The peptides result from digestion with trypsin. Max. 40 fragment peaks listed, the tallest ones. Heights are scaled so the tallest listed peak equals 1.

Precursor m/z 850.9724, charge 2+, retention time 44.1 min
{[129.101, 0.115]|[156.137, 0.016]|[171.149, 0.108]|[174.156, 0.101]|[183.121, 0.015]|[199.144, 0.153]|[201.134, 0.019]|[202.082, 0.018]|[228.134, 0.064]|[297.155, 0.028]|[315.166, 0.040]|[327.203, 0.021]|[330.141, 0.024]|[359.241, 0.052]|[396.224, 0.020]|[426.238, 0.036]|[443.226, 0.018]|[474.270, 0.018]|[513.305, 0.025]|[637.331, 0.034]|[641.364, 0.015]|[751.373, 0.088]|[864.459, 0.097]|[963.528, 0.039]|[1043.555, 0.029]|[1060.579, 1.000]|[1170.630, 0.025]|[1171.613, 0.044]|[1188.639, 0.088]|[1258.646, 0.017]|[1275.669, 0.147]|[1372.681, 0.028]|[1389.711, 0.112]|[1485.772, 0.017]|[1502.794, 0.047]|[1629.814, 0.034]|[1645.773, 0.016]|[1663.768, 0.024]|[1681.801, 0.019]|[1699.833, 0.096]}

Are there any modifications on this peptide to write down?
No modification to report.

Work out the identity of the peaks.
171.149: a2
199.144: b2
202.082: int(NS)
228.134: int(LN)
297.155: int(LNS-H2O)
315.166: int(LNS)
327.203: int(VLN)
330.141: int(NSQ)
359.241: y3
443.226: int(LNSQ)
474.270: y4
513.305: b5
637.331: y5
641.364: b6
751.373: y6
864.459: y7
963.528: y8
1043.555: y9-NH3
1060.579: y9
1170.630: y10-H2O
1171.613: y10-NH3
1188.639: y10
1258.646: y11-NH3
1275.669: y11
1372.681: y12-NH3
1389.711: y12
1485.772: y13-NH3
1502.794: y13

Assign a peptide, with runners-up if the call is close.
VVLNSQPVLNYDALR
Confidence: very strong
Lower-ranked matches: none

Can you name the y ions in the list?
y3, y4, y5, y6, y7, y8, y9, y10, y11, y12 and y13.

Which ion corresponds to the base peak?
The ion y9 accounts for m/z 1060.579: the last 9 residues (PVLNYDALR), charge 1+.

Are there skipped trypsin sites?
No site was missed.

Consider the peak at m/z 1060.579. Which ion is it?
m/z 1060.579 is assigned as y9, that is, the last 9 residues (PVLNYDALR), charge 1+.